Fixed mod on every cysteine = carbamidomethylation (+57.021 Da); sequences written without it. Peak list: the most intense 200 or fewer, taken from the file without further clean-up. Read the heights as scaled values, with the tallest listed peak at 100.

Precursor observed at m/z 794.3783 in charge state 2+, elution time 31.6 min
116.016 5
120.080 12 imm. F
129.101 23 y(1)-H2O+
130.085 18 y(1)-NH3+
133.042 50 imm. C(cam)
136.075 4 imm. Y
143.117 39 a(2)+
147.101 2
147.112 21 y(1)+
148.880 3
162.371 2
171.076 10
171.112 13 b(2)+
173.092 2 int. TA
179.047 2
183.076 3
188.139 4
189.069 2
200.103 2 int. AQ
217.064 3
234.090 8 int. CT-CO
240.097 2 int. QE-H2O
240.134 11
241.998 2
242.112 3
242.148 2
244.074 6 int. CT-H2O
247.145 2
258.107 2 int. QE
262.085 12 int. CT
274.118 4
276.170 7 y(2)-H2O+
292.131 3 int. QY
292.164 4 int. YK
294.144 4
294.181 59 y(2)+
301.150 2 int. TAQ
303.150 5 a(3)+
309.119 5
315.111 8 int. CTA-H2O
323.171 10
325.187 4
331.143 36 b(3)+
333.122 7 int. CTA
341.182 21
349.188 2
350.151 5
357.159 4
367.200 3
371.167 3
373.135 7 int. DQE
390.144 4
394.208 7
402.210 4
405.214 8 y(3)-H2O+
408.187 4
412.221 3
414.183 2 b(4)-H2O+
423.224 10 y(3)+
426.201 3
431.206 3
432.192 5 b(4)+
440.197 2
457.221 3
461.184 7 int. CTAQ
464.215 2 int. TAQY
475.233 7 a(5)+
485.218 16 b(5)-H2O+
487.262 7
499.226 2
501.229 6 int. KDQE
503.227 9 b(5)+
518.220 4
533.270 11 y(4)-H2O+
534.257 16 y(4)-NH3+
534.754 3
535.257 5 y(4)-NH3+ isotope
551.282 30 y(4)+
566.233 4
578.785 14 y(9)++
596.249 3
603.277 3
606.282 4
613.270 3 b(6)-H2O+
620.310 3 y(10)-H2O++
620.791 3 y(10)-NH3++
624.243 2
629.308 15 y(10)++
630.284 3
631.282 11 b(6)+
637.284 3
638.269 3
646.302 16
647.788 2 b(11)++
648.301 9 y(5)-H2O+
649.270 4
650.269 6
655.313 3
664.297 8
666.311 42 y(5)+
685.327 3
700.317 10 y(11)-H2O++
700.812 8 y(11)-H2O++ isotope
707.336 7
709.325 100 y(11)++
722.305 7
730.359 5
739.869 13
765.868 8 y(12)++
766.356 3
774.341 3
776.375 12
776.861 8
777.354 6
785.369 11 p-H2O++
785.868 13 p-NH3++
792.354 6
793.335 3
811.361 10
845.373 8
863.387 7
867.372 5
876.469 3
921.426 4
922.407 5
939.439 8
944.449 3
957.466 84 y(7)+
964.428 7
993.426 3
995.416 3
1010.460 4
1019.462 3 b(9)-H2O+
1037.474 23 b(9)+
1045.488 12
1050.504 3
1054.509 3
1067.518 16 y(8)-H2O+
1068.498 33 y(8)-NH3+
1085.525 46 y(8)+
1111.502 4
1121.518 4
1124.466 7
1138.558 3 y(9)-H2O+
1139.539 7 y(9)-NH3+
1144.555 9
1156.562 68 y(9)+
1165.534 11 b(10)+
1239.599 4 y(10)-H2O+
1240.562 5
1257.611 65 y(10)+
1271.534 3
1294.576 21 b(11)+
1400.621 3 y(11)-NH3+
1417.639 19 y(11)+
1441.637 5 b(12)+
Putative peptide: GLCTAQYKDQEFK
Match probability: 99%
Modified residues: only the fixed ones
Formula: C69H106N18O23S
Theoretical neutral mass: 1586.7399 Da
Precursor mass error: +1.4 ppm
Intensity explained: 73%
Bond coverage: 11 of 12
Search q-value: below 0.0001
Source protein: Outer envelope pore protein 37, chloroplastic (OEP37, Q4LDF9)
Position in protein: 196-208
Organism: Pisum sativum
Observed mass: 1586.742 Da

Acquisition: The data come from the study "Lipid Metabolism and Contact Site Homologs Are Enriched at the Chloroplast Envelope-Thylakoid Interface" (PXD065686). Sample: Lathyrus oleraceus. Experimental condition: material: chloroplast membrane fraction; extract: sucrose gradient membrane fraction, in-gel tryptic digest. Proteins were digested with trypsin. Spectra were acquired on Orbitrap Eclipse.